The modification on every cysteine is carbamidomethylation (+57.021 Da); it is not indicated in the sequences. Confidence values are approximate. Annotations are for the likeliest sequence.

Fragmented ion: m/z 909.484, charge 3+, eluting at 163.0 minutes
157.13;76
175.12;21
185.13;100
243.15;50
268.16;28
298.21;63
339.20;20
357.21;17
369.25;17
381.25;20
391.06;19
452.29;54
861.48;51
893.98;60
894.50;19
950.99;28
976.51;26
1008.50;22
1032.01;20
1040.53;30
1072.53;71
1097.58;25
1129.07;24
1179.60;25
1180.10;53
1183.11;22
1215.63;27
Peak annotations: 175.12 [y1], 950.99 [y17++], 1008.50 [y18++], 1072.53 [y19++], 1129.07 [y20++], 1179.60 [y21++], 185.13 [b2], 298.21 [b3], 369.25 [b4], 1040.53 [y19-CH4SO++], 452.29 [b5-H2O], 157.13 [a2], 1180.10 [y21++ isotope]
Suggested sequence: AIIATIQDDSPVLRPEM(+15.99)ATSLALER (good, 90%)
Mods: oxidation on M17
Observed mass: 2725.430 Da

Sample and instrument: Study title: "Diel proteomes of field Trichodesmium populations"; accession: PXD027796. Hand-picked colonies rinsed in filtered seawater, collected on 0.2 µm filters and flash frozen; SDS protein extraction, tube-gel trypsin digestion; 4 h C18 nanoLC gradient on a Q Exactive HF, MS1 m/z 380-1280, data-dependent acquisition. Conditions of this sample: organism: Trichodesmium; material: colonies of mixed morphology; setting: open ocean surface, subtropical Atlantic; extract: SDS protein extract, tryptic digest. Enzyme used for proteolysis: trypsin. Note that the instrument was Q Exactive HF.